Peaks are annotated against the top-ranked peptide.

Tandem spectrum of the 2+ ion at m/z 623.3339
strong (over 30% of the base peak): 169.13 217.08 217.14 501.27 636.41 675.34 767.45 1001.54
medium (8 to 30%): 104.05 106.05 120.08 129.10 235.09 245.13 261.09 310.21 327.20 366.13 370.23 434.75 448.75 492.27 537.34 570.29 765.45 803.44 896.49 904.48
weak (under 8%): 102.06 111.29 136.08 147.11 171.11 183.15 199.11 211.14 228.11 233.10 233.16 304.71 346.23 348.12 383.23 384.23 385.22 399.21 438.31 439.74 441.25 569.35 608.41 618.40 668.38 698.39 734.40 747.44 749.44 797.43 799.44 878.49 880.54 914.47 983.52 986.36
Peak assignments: 102.06 [Imm-E], 104.05 [Imm-M], 106.05 [y1], 171.11 [PT-28 internal], 183.15 [PL-28 internal], 199.11 [PT internal], 211.14 [PL internal], 217.08 [y2-18], 217.14 [a2], 233.10 [ME-28 internal], 235.09 [y2], 245.13 [b2], 261.09 [ME internal], 310.21 [PLV internal], 327.20 [PTK internal], 348.12 [y3-18], 366.13 [y3], 438.31 [KPLV internal], 441.25 [PLVM internal], 492.27 [y9-18^2], 501.27 [y9^2], 537.34 [PTKPL internal], 570.29 [PLVME internal], 636.41 [PTKPLV internal], 668.38 [b6], 675.34 [y6], 803.44 [y7], 880.54 [b8], 904.48 [y8], 983.52 [y9-18], 1001.54 [y9]
Plausible peptides:
1) LMPTKPLVMES: 0.55
2) LMPTKPVLMES: 0.40

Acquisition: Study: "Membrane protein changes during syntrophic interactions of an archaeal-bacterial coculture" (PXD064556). Organisms in this study: Nitratidesulfovibrio vulgaris str. Hildenborough and Methanococcus maripaludis S2. The sample: treatment: monoculture; material: whole cells; medium: CCMA medium, anaerobic, 37 °C; time: stationary phase. The digest was prepared with trypsin. Spectra were acquired by HCD fragmentation; the instrument was Orbitrap Exploris 480.